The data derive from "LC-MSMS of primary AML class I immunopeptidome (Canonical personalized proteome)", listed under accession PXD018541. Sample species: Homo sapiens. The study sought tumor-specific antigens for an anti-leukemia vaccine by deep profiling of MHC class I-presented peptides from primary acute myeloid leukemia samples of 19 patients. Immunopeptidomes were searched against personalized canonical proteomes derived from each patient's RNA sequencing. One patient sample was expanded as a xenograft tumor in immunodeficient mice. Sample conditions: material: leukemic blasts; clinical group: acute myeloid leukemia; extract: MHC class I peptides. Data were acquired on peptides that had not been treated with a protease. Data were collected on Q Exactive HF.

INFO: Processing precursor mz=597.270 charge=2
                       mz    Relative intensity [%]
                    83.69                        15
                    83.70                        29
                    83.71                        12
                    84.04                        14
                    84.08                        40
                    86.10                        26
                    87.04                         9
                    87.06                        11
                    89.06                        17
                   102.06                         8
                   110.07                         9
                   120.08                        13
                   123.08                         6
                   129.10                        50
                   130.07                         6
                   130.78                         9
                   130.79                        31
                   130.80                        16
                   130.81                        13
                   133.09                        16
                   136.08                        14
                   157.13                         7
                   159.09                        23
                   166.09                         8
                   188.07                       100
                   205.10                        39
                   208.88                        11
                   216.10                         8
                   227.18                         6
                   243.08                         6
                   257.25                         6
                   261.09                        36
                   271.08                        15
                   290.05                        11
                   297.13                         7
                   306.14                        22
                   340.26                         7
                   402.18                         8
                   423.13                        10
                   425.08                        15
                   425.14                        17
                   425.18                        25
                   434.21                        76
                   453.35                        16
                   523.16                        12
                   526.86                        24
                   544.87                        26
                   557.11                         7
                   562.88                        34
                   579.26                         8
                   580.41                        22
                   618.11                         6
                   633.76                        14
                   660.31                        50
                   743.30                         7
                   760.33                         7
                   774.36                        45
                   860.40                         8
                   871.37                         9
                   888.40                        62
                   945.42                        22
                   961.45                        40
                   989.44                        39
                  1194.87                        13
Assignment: RYNPENNTW, 99%
Cleavages seen: 5 of 8
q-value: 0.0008
Order not shown by the fragments: R1-N3, P4-E5
Matched peaks: y1 at 205.10 | y2 at 306.14 | y6 at 760.33 | b3 at 434.21 | b5 at 660.31 | b6 at 774.36 | b7 at 888.40 | b8 at 989.44 | y3-H2O at 402.18 | y6-NH3 at 743.30 | b7-NH3 at 871.37 | a7 at 860.40 | a8 at 961.45 | imm E-H2O at 84.04 | imm N at 87.06 | imm E at 102.06 | imm Y at 136.08 | imm W at 159.09